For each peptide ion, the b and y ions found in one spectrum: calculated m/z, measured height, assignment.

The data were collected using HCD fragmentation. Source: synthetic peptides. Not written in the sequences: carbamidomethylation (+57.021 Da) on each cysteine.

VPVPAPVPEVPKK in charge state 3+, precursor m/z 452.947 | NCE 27
147.113 : 50 = y1
197.128 : 230 = b2
296.197 : 60 = b3
349.216 : 770 = y6^2+
372.261 : 260 = y3
393.250 : 30 = b4
447.276 : 110 = y8^2+
464.287 : 920 = b5
471.329 : 120 = y4
482.795 : 20 = y9^2+
531.321 : 260 = y10^2+
561.340 : 190 = b6
580.856 : 50 = y11^2+
600.372 : 80 = y5
660.408 : 230 = b7
697.424 : 1000 = y6
796.493 : 20 = y7
886.503 : 30 = b9
893.545 : 110 = y8
1061.635 : 20 = y10

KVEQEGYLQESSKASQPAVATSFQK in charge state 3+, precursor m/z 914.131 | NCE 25
147.113 : 60 = y1
228.171 : 80 = b2
275.171 : 50 = y2
357.213 : 110 = b3
422.240 : 60 = y3
474.761 : 50 = y9^2+
485.272 : 30 = b4
509.272 : 90 = y4
538.790 : 20 = y10^2+
602.796 : 20 = b10^2+
610.320 : 80 = y5
614.314 : 90 = b5
617.825 : 20 = y12^2+
646.312 : 20 = b11^2+
671.336 : 40 = b6
681.357 : 160 = y6
681.872 : 40 = y13^2+
725.388 : 40 = y14^2+
753.875 : 50 = b13^2+
768.904 : 110 = y15^2+
789.394 : 250 = b14^2+
832.910 : 180 = b15^2+
833.426 : 170 = y16^2+
834.399 : 110 = b7
851.462 : 40 = y8
896.939 : 720 = b16^2+
897.455 : 750 = y17^2+
945.466 : 20 = b17^2+
947.483 : 90 = b8
948.515 : 1000 = y9
953.997 : 70 = y18^2+
980.984 : 60 = b18^2+
1030.518 : 140 = b19^2+
1035.529 : 20 = y19^2+
1064.039 : 160 = y20^2+
1066.037 : 70 = b20^2+
1075.542 : 70 = b9
1076.573 : 90 = y10
1116.561 : 30 = b21^2+
1128.561 : 90 = y21^2+
1163.605 : 210 = y11
1192.590 : 110 = y22^2+
1204.584 : 80 = b10
1233.611 : 30 = b23^2+
1234.643 : 200 = y12
1257.111 : 200 = y23^2+
1291.616 : 60 = b11
1297.640 : 30 = b24^2+
1306.646 : 130 = y24^2+
1378.649 : 70 = b12
1506.743 : 20 = b13
1577.781 : 20 = b14
1664.813 : 20 = b15
1793.903 : 20 = y17

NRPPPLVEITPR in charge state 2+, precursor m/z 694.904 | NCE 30
175.119 : 30 = y1
271.151 : 610 = b2
272.172 : 20 = y2
486.303 : 140 = y4
511.306 : 40 = y9^2+
559.322 : 30 = b10^2+
559.832 : 300 = y10^2+
637.883 : 20 = y11^2+
774.462 : 20 = b7
903.505 : 180 = b8
924.551 : 40 = y8
1016.589 : 30 = b9
1021.604 : 50 = y9
1117.636 : 100 = b10
1118.657 : 1000 = y10

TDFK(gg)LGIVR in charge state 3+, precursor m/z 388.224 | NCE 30
175.119 : 220 = y1
194.139 : 10 = y3^2+
217.082 : 250 = b2
274.187 : 260 = y2
303.648 : 10 = b4^2+
364.150 : 30 = b3
387.271 : 140 = y3
400.261 : 30 = y6^2+
444.293 : 1000 = y4
473.795 : 30 = y7^2+
557.377 : 520 = y5
606.288 : 30 = b4
799.515 : 50 = y6

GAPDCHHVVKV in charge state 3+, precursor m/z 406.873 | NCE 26
118.086 : 57 = y1
129.066 : 245 = b2
246.181 : 208 = y2
291.192 : 113 = y5^2+
345.250 : 94 = y3
359.722 : 19 = y6^2+
439.737 : 132 = y7^2+
444.318 : 57 = y4
497.250 : 340 = y8^2+
545.777 : 1000 = y9^2+
581.377 : 57 = y5
718.436 : 19 = y6
878.466 : 38 = y7
993.493 : 38 = y8

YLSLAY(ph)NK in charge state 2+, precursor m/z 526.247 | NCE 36
147.113 : 70 = y1
261.156 : 360 = y2
277.155 : 370 = b2
344.657 : 10 = y5^2+
364.187 : 100 = b3
504.185 : 500 = y3
575.223 : 740 = y4
688.307 : 260 = y5
775.339 : 1000 = y6
888.423 : 130 = y7

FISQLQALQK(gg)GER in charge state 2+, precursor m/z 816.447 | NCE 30
175.119 : 110 = y1
261.160 : 330 = b2
304.162 : 30 = y2
348.192 : 80 = b3
361.183 : 280 = y3
476.250 : 160 = b4
522.283 : 20 = y8^2+
578.825 : 80 = y9^2+
589.334 : 120 = b5
603.321 : 240 = y4
642.855 : 30 = y10^2+
686.371 : 240 = y11^2+
717.393 : 40 = b6
731.379 : 420 = y5
742.913 : 30 = y12^2+
788.430 : 70 = b7
844.464 : 510 = y6
901.514 : 20 = b8
915.501 : 860 = y7
1029.573 : 10 = b9
1043.559 : 1000 = y8
1156.643 : 530 = y9
1271.711 : 10 = b10
1284.702 : 110 = y10
1371.734 : 370 = y11

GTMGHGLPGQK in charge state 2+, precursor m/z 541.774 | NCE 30
147.113 : 290 = y1
159.076 : 90 = b2
275.171 : 40 = y2
332.193 : 100 = y3
347.138 : 40 = b4
368.709 : 360 = y7^2+
376.181 : 30 = b8^2+
397.219 : 290 = y8^2+
429.246 : 1000 = y4
462.740 : 430 = y9^2+
468.721 : 10 = b10^2+
484.197 : 170 = b5
513.263 : 120 = y10^2+
541.219 : 100 = b6
599.351 : 500 = y6
654.303 : 610 = b7
736.410 : 220 = y7
751.356 : 30 = b8
793.432 : 340 = y8
808.377 : 140 = b9
924.472 : 130 = y9
936.436 : 160 = b10